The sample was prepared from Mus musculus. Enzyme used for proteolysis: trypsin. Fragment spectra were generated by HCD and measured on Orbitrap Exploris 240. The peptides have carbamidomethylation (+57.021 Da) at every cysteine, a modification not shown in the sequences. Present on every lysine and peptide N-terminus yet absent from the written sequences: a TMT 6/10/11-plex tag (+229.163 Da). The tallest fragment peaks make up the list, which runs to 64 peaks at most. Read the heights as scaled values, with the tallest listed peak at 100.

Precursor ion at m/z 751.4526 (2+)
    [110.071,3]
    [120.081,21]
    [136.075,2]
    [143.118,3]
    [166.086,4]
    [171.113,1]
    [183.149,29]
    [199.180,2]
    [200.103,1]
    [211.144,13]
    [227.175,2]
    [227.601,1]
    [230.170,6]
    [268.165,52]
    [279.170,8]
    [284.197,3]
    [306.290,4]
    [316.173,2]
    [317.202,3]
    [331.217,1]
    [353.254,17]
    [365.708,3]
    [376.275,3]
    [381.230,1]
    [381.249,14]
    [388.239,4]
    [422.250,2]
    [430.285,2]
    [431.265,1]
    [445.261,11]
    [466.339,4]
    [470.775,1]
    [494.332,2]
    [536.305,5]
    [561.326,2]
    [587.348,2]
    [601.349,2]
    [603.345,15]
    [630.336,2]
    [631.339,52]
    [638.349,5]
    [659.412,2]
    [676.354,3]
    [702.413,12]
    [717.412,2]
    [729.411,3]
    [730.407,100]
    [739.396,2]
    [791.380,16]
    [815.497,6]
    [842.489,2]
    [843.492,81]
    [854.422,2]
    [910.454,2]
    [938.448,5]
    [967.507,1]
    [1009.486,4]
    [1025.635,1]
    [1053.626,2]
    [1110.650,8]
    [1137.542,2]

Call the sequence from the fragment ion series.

A precursor at m/z 751.4526 with charge 2+ means a neutral mass of 1500.891 Da.

Series: y; read from: C-terminus; start: water plus a proton (19.018):
y1 166.086: +147.068 = F
y2 279.170: +113.084 = L/I
y 659.412: +380.242 = residues left unassigned
Gap between the last y ion and the whole peptide (MH+): 842.49 = residues left unassigned

b-ion series, N-terminus onward, starting at 1.007 (a proton):
b1 317.202: +316.195 = S with the terminal +229.16
b2 388.239: +71.037 = A
b3 445.261: +57.022 = G
b4 631.339: +186.078 = W
b5 730.407: +99.068 = V
b6 843.492: +113.085 = L/I
b8 1053.626: +210.134 = a gap consistent with L/I + P
b9 1110.650: +57.024 = G
Delta (MH+ - H2O - last b): 373.24 = residues left unassigned

The complement of y 279.170 lies 113.09 from b 1110.650: L/I

These steps get as far as SAGWVL[210.134 Da]GLLF, leaving the gaps open. I and L are not distinguished.

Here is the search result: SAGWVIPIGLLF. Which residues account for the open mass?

210.134 Da is PI, whose residues add up to 210.137.
Its calculated mass is 1500.891 Da, and the precursor gives 1500.891.

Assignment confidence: very strong
Peak labels:
- imm. F, 120.081
- internal IG-CO, 143.118
- y1, 166.086
- internal IG, 171.113
- internal IP-CO, 183.149
- internal LL-CO, 199.180
- internal IP, 211.144
- internal LL, 227.175
- intact tag, 230.170
- internal PIG, 268.165
- y2, 279.170
- internal IGL, 284.197
- b1, 317.202
- internal IPIG, 381.249
- b2, 388.239
- y4-H2O, 431.265
- b3, 445.261
- internal PIGLL, 494.332
- a4, 603.345
- b4, 631.339
- y6, 659.412
- a5, 702.413
- b5, 730.407
- a6, 815.497
- b6, 843.492
- a8, 1025.635
- b8, 1053.626
- b9, 1110.650